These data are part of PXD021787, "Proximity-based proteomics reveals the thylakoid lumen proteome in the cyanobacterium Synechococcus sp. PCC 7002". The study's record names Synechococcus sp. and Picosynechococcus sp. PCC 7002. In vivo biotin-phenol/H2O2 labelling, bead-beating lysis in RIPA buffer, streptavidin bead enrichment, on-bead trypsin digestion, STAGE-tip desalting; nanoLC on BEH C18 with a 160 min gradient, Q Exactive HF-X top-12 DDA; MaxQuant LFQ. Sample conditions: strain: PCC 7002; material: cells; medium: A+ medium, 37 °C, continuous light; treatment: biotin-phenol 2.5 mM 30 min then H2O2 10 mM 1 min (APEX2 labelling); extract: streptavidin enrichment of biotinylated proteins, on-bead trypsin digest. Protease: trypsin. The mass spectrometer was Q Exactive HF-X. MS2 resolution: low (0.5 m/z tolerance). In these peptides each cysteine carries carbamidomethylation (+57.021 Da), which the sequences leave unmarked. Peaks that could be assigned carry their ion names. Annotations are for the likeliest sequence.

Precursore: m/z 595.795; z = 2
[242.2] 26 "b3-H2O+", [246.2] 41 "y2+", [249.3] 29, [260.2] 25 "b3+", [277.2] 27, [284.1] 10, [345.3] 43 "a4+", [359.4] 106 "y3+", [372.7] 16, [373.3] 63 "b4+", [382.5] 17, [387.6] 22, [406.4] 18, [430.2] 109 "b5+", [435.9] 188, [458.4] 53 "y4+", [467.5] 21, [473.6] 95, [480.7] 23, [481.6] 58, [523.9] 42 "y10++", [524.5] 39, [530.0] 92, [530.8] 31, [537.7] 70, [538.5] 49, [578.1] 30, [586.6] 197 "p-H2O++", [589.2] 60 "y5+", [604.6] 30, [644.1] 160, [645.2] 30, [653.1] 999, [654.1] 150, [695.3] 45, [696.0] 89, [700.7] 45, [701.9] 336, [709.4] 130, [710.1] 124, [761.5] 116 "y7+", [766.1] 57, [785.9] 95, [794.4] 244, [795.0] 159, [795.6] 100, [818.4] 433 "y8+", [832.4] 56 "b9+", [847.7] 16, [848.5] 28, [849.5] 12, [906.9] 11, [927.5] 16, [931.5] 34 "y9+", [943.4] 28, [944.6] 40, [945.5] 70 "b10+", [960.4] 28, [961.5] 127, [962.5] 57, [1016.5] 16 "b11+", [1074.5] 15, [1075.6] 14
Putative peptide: GSDLGGDMVIAR (confidence 99%)
PTMs: none; Calculated monoisotopic mass: 1189.5761 Da; Backbone bonds with an ion: 9 of 11; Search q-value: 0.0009; Stretches of unproven order: G1-S2, G6-D7